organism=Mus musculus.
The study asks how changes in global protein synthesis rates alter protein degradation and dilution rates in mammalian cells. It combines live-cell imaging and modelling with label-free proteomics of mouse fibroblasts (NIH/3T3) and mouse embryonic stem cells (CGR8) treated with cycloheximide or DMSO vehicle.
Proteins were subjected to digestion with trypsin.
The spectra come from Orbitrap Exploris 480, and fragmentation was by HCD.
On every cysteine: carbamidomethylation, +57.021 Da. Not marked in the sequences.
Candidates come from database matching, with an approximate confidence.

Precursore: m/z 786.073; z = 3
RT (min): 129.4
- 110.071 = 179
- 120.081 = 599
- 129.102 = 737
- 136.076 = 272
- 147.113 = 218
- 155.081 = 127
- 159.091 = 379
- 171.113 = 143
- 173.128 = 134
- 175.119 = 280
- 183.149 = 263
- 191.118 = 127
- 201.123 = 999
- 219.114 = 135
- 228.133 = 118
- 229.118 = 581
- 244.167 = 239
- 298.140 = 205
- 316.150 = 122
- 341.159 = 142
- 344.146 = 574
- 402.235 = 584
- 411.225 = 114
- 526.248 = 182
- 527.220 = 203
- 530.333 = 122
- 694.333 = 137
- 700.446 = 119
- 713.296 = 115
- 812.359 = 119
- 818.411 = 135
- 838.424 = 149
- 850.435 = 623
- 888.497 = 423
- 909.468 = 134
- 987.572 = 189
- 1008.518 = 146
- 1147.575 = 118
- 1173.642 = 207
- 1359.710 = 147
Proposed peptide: DLDLSLPGWGEWVGMGLKPSAK (prob. 99%)
Formula: C108H166N26O31S | Explained intensity: 63% | Protein: U3 small nucleolar RNA-associated protein 14 homolog B (Utp14b, Q6EJB6) | Taxon: Mus musculus | Neutral mass: 2355.197 Da | Residues whose order the peaks leave open: D1-L2, L4-L6, P7-W9, G10-E11, G14-M15, G16-L17, P19-A21
Peaks accounted for: y1-H2O 129.102, y1 147.113, int PG 155.081, immonium W 159.091, int GL 171.113, a2 201.123, b2 229.118, a3 316.150, int PGW 341.159, b3 344.146, y4 402.235, b5-H2O 526.248, y5 530.333, y7 700.446, y16²⁺ 850.435, y9 888.497, y10 987.572, y11 1173.642, y13 1359.710